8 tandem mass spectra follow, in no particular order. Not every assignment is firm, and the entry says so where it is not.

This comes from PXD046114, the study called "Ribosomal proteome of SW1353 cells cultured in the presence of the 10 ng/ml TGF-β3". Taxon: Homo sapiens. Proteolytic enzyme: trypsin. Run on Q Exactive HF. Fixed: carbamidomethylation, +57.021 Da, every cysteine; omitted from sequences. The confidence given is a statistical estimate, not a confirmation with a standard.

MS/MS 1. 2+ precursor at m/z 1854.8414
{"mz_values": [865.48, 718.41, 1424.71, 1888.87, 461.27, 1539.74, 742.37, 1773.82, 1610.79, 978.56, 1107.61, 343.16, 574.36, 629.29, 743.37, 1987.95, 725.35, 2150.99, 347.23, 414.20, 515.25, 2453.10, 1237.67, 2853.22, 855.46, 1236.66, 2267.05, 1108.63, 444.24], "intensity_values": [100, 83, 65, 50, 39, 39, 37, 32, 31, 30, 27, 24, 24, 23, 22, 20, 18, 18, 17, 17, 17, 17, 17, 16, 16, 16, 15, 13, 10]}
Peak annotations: {"b3+": 343.16, "y3+": 347.23, "b4+": 414.20, "y4-NH3+": 444.24, "y4+": 461.27, "y5+": 574.36, "b6+": 629.29, "y7+": 718.41, "b7-NH3+": 725.35, "b7+": 742.37, "b8+": 855.46, "y8+": 865.48, "y9+": 978.56, "y10+": 1107.61, "y11+": 1236.66, "y11+ iso1": 1237.67, "y13+": 1424.71, "y14+": 1539.74, "y15+": 1610.79, "y16+": 1773.82, "y17+": 1888.87, "y18+": 1987.95, "y19+": 2150.99, "y26+": 2853.22}
Proposed sequence: NIDASQLLDDGN[+0.9840]GENYVDYADGMEEIFGSLNSLK selected as M+1 55% or NIDASQLLDDGNGENYVDYADGMEEIFGSLNSLK selected as M+2 20% or NIDASQLLDDGNGEN[+0.9840]YVDYADGMEEIFGSLNSLK selected as M+1 15%
The extra dalton could be deamidation or an isotope peak.

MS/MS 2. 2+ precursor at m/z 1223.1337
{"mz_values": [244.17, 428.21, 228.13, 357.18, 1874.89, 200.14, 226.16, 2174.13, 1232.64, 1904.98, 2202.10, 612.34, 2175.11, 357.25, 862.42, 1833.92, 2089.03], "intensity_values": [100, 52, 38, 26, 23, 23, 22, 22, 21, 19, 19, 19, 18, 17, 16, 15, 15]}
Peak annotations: {"a2+": 200.14, "y2-H2O+": 226.16, "b2+": 228.13, "y2+": 244.17, "b3+": 357.18, "y3+": 357.25, "b4+": 428.21, "b6+": 612.34, "b8+": 862.42, "y16+": 1833.92, "b17+": 1874.89, "y17+": 1904.98, "b19+": 2089.03, "b20+": 2202.10}
Proposed sequence: NLEALALDLMEPEQAVDLTLPK and a sodium ion in place of a proton (+21.982 Da), position not fixed by the fragments 40%

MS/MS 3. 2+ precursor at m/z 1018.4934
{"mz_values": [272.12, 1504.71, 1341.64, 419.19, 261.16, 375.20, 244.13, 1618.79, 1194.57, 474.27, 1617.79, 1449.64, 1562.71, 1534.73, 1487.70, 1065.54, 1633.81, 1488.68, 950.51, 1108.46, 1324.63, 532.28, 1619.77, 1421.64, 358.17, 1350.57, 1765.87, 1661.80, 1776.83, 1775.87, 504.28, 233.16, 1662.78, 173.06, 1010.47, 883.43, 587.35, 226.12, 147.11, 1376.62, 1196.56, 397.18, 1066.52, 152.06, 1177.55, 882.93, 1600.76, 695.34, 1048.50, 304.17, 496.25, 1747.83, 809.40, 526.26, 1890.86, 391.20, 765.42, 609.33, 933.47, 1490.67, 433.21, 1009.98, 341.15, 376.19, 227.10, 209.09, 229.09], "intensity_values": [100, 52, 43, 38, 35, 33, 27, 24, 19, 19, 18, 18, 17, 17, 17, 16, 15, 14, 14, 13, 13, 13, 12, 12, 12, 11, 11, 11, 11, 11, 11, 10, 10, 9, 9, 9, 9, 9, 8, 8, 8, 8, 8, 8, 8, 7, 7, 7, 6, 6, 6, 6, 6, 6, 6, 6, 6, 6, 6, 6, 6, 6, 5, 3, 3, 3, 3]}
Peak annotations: {"y1+": 147.11, "b2+": 173.06, "int NN": 229.09, "a3+": 244.13, "y2+": 261.16, "b3+": 272.12, "int GVF": 304.17, "y3-NH3+": 358.17, "y3+": 375.20, "a4+": 391.20, "b4+": 419.19, "y4+": 474.27, "a5+": 504.28, "b5+": 532.28, "y5+": 587.35, "b6+": 695.34, "y14++": 809.40, "y15++": 882.93, "y15++ iso1": 883.43, "parent-NH3++": 1009.98, "parent-NH3++ iso1": 1010.47, "y10-NH3+": 1048.50, "y10+": 1065.54, "b9+": 1108.46, "y11-NH3+": 1177.55, "y11+": 1194.57, "y12-NH3+": 1324.63, "y12+": 1341.64, "b12+": 1350.57, "a13+": 1421.64, "b13+": 1449.64, "y13+": 1504.71, "a14+": 1534.73, "b14+": 1562.71, "y14-NH3+": 1600.76, "y14+": 1617.79, "y14+ iso1": 1618.79, "b15+": 1661.80, "y15-NH3+": 1747.83}
Proposed sequence: DGVFLYFEDNAGVIVNNK with a sodium ion in place of a proton (+21.982 Da) (unlocalised) 90%

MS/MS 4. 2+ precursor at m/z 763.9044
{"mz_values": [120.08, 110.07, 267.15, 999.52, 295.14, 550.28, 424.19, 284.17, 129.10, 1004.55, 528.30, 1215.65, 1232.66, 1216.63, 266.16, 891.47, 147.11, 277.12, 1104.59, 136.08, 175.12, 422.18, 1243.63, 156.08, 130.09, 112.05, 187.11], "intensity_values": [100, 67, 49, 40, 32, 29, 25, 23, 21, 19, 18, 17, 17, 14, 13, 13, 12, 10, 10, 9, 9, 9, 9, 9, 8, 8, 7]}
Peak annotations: {"imm. H": 110.07, "imm. F": 120.08, "y1-H2O+": 129.10, "y1-NH3+": 130.09, "y1+": 147.11, "y2-H2O+": 266.16, "a2+": 267.15, "int FE": 277.12, "y2+": 284.17, "b2+": 295.14, "b3+": 424.19, "y4+": 528.30, "y7+": 891.47, "b8+": 999.52, "y8+": 1004.55, "y10-NH3+": 1215.65, "y10+": 1232.66, "b10+": 1243.63}
Proposed sequence: FFEVILIDPFHK + a sodium ion in place of a proton (+21.982 Da) (site open) 90%

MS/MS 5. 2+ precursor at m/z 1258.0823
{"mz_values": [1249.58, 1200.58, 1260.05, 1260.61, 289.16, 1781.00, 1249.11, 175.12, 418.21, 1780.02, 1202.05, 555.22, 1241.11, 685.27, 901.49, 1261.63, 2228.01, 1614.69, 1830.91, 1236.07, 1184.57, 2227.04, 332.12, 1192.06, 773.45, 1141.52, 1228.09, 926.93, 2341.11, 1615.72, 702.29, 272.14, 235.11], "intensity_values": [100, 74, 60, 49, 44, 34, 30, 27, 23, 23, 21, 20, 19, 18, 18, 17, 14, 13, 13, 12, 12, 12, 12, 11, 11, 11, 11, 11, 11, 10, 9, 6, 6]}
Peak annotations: {"y1+": 175.12, "y2-NH3+": 272.14, "y2+": 289.16, "y3+": 418.21, "b6+": 685.27, "y7+": 901.49, "b10+": 1141.52, "parent-NH3++": 1249.58, "b14+": 1614.69, "y15+": 1830.91}
Proposed sequence: DFSALESQLQDTQELLQEENR and a sodium ion in place of a proton (+21.982 Da), position not fixed by the fragments 40%

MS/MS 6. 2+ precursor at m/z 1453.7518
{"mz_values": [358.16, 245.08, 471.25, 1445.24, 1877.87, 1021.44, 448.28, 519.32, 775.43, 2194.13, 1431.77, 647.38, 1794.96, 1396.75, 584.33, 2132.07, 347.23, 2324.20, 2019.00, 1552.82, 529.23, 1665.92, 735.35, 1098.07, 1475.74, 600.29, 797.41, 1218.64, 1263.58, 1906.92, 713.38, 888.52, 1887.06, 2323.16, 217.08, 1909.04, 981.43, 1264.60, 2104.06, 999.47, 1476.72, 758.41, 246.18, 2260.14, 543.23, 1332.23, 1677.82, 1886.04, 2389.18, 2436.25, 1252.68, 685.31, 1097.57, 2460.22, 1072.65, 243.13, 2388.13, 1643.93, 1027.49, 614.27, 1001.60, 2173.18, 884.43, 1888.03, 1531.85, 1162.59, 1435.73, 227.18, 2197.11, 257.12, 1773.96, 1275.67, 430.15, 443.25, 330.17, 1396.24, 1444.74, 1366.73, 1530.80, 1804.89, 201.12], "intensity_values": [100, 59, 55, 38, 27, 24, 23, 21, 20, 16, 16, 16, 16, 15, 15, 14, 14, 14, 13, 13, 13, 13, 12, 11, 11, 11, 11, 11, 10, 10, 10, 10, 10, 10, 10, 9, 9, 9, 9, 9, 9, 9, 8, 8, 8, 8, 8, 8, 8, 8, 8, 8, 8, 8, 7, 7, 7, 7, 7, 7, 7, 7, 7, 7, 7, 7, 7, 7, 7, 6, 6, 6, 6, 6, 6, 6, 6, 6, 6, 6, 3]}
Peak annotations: {"int TV": 201.12, "a2+": 217.08, "int LI": 227.18, "int EL": 243.13, "b2+": 245.08, "y2+": 246.18, "int QQ": 257.12, "a3+": 330.17, "y3+": 347.23, "b3+": 358.16, "a4+": 443.25, "y4+": 448.28, "b4+": 471.25, "y5+": 519.32, "b5+": 584.33, "y6+": 647.38, "b6+": 713.38, "y7-NH3+": 758.41, "y7+": 775.43, "b8+": 884.43, "y8+": 888.52, "y9+": 1001.60, "b9+": 1021.44, "y10+": 1072.65, "y21++": 1097.57, "y21++ iso1": 1098.07, "y23++": 1218.64, "b11+": 1263.58, "y26++": 1396.24, "y26++ iso1": 1396.75, "y14+": 1431.77, "parent-H2O++": 1444.74, "parent-NH3++": 1445.24, "b13+": 1475.74, "y16+": 1643.93, "y18+": 1886.04, "b19+": 2019.00, "b20+": 2132.07, "y21+": 2194.13, "b21+": 2260.14, "y22+": 2323.16, "y23+": 2436.25}
Proposed sequence: DELILEGNDIELVSNSAALIQQATTVK with a sodium ion in place of a proton (+21.982 Da) (unlocalised) 90%

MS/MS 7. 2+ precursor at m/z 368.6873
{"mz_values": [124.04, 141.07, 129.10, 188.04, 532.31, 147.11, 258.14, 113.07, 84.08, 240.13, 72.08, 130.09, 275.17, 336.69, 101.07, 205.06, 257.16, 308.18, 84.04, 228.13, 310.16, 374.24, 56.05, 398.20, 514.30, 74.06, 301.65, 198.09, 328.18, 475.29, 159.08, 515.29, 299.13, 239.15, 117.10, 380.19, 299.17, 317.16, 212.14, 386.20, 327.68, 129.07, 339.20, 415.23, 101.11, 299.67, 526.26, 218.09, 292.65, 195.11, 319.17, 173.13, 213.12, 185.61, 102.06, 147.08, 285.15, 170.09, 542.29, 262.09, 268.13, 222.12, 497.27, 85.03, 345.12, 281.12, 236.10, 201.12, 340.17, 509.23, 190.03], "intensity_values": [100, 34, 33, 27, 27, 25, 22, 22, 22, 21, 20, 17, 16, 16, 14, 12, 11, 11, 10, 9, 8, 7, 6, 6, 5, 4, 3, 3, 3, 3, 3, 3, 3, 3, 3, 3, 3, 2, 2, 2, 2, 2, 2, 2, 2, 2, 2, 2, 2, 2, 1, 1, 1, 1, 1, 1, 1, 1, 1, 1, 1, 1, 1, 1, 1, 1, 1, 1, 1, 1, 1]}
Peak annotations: {"imm. V": 72.08, "imm. T": 74.06, "imm. Q-NH3": 84.04, "imm. K-NH3": 84.08, "imm. Q": 101.07, "imm. K": 101.11, "y1-H2O+": 129.10, "y1-NH3+": 130.09, "b2-CH4SO+": 141.07, "y1+": 147.11, "b3-CH4SO+": 198.09, "b2+": 205.06, "y2-H2O+": 257.16, "y2-NH3+": 258.14, "b3+": 262.09, "y2+": 275.17, "b4-CH4SO+": 299.13, "parent-CH4SO++": 336.69, "b4-H2O+": 345.12, "y3+": 374.24, "int GTVQ": 386.20, "b5-CH4SO+": 398.20, "y4+": 475.29, "y5-H2O+": 514.30, "b6-CH4SO+": 526.26, "y5+": 532.31}
Proposed sequence: GM[+15.9949]GTVQK 99%
Molecular formula: C29H53N9O11S; Calculated mass: 735.3585 Da; Bond coverage: 5 of 6; Residues whose order the peaks leave open: G1-M2

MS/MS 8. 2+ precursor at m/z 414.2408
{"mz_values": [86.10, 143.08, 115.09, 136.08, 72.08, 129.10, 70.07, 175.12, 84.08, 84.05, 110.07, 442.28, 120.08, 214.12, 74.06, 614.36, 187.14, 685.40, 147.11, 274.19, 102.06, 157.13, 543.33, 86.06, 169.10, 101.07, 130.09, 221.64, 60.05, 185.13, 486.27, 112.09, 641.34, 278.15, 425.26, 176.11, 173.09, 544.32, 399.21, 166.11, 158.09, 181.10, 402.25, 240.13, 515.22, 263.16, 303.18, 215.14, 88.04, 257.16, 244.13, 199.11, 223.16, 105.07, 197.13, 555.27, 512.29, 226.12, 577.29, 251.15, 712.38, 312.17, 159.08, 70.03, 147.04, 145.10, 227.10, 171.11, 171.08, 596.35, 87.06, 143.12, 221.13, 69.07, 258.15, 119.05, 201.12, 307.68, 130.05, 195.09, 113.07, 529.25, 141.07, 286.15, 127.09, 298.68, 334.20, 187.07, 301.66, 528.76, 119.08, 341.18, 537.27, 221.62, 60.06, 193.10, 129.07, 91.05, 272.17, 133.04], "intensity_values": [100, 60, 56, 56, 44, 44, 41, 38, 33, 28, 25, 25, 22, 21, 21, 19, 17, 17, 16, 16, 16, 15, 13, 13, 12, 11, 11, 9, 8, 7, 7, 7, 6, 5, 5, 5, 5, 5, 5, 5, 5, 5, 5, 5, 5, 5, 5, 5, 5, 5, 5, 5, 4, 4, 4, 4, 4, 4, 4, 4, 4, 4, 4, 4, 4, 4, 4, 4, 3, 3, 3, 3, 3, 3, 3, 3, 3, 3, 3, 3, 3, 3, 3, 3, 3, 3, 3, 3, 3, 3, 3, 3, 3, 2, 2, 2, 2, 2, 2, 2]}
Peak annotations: {"imm. P": 70.07, "imm. V": 72.08, "imm. T": 74.06, "imm. R-NH3": 112.09, "a2+": 115.09, "b2+": 143.08, "y1-NH3+": 158.09, "y1+": 175.12, "b3+": 214.12, "y4++": 221.64, "int AAT-H2O": 226.12, "int AAT": 244.13, "y2-NH3+": 257.16, "y5-H2O++": 263.16, "y5++": 272.17, "y2+": 274.19, "y6-H2O++": 298.68, "y6++": 307.68, "y7-H2O++": 334.20, "int AATP": 341.18, "y4-NH3+": 425.26, "y5+": 543.33, "y6-H2O+": 596.35, "y6+": 614.36, "y7+": 685.40}
Proposed sequence: AAAATPAVR 99%
Molecular formula: C35H62N12O11; Calculated mass: 826.4661 Da; Bond coverage: 6 of 8; Cleavage: one end was not made by the enzyme; Residues whose order the peaks leave open: P6-A7